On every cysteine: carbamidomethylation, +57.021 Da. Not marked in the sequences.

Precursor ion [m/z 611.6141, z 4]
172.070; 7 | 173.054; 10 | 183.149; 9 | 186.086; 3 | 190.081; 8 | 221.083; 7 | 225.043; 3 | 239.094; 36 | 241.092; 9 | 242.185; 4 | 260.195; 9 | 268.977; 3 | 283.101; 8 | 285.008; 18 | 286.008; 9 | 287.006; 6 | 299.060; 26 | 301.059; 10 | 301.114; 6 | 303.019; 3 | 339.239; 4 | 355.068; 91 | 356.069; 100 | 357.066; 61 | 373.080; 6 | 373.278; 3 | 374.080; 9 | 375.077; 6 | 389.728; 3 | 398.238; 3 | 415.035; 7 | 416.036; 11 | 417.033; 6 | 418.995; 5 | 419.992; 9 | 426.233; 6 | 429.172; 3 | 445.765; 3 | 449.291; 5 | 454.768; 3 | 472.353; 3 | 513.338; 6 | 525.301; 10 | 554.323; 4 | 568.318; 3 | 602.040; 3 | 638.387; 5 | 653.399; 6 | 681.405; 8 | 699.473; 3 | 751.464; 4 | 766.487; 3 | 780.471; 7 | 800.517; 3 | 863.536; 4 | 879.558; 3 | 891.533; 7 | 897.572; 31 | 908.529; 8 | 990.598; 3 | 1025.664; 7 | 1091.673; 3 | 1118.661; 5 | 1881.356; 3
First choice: DGQQVLRPLSNPIKPTGGLVILK [90%]
Modified residues: none; Molecular formula: C110H191N31O31; Calculated monoisotopic mass: 2442.4322 Da; Bonds covered: 10 of 22; Observed mass: 2442.427 Da
Interpreted peaks: {"y2": 260.195, "y3": 373.278, "y4": 472.353, "y7": 699.473, "y8": 800.517, "y9": 897.572, "y9^2": 449.291, "y10": 1025.664, "y10^2": 513.338, "b2": 173.054, "b3": 301.114, "b4": 429.172, "y2-H2O": 242.185, "y9-H2O": 879.558, "y15-H2O^2": 766.487, "b3-H2O": 283.101}

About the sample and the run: Material from Nitrospira moscoviensis was analysed. Digest: trypsin. Acquired on Q Exactive.